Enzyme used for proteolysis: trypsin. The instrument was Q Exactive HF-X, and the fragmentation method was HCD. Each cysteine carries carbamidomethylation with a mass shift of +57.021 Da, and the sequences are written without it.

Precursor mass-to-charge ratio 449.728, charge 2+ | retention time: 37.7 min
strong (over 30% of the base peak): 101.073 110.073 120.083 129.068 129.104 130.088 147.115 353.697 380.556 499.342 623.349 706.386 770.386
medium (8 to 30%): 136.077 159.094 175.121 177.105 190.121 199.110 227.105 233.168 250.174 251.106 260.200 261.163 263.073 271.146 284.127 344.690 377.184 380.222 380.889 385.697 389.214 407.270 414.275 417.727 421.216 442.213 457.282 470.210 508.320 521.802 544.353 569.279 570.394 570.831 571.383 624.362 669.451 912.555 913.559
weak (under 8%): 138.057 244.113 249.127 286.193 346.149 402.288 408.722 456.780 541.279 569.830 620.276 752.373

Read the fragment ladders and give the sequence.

The precursor's neutral mass is 897.441 Da, given m/z 449.728 and charge 2+.

y series, read from the C-terminus, starting from water plus a proton (19.018):
y1 147.115: +128.097 = K
y2 260.200: +113.085 = L/I
y3 407.270: +147.070 = F
y4 508.320: +101.050 = T
y5 623.349: +115.029 = D
y6 770.386: +147.037 = M(+15.99)
From the last y ion to the intact peptide (MH+): 128.06 = a gap that may be Q, or A + G (this step gives no order)

Combined: [128.06]M(ox)DTFLK. These steps give only the mass of each gap. Read L as L or I.

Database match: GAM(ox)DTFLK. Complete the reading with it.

Gap 128.06 -> GA (128.059)
The peptide's calculated mass is 897.427 Da.

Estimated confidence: 0.99
Ion assignments: [(101.07, "a2+"), (120.08, "imm F"), (129.07, "b2+"), (129.10, "y1-H2O+"), (130.09, "y1-NH3+"), (147.12, "y1+"), (260.20, "y2+"), (353.70, "y6-CH4SO++"), (377.18, "y6-NH3++"), (385.70, "y6++"), (389.21, "y7-CH4SO++"), (407.27, "y3+"), (417.73, "precursor-CH4SO++"), (421.22, "y7++"), (508.32, "y4+"), (623.35, "y5+"), (706.39, "y6-CH4SO+"), (752.37, "y6-H2O+"), (770.39, "y6+")]